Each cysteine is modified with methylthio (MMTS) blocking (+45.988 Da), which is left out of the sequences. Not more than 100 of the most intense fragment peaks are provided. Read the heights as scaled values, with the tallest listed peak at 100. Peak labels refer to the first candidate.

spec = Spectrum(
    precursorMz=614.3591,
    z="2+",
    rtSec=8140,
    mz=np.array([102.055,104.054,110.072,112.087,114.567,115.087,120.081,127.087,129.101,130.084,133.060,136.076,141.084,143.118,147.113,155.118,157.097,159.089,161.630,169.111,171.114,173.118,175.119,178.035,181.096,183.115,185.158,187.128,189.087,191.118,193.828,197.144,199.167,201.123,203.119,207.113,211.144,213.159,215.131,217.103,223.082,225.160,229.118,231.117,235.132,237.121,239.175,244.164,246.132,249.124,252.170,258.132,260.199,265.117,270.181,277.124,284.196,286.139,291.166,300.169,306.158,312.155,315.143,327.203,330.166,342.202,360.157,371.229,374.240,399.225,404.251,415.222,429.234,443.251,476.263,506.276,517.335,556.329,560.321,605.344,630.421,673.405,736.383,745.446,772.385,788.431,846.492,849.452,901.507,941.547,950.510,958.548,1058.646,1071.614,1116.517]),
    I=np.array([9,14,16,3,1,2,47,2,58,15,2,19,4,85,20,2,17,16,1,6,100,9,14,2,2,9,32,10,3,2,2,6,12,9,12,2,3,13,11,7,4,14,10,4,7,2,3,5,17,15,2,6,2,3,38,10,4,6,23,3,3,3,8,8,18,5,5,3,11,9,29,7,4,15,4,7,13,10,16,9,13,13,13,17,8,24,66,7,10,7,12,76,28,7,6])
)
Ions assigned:
  147.113 y1
  374.240 y3
  560.321 y4
  673.405 y5
  788.431 y6
  901.507 y7
  1071.614 y9
  157.097 b2
  270.181 b3
  327.203 b4
  252.170 b3-H2O
  129.101 a2
  284.196 internal IGL
  286.139 internal GLD
  342.202 internal LDL
  399.225 internal IGLD
  159.089 W immonium
Potential peptides:
1. GVIGLDLWQVK, near certain
Formula: C58H94N14O15; Calculated monoisotopic mass: 1226.7023 Da; Matched intensity: 21%; Backbone bonds with an ion: 8 of 10; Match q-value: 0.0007; Neutral mass: 1226.704 Da; Residues whose order the peaks leave open: G1-V2, Q9-V10

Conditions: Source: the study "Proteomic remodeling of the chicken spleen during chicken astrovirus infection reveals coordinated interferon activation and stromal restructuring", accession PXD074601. Derived from Gallus gallus. Experimental condition: strain: specific-pathogen-free White Leghorn; material: spleen; time: 4 days post-infection. Digest: trypsin. Instrument of acquisition: Q Exactive.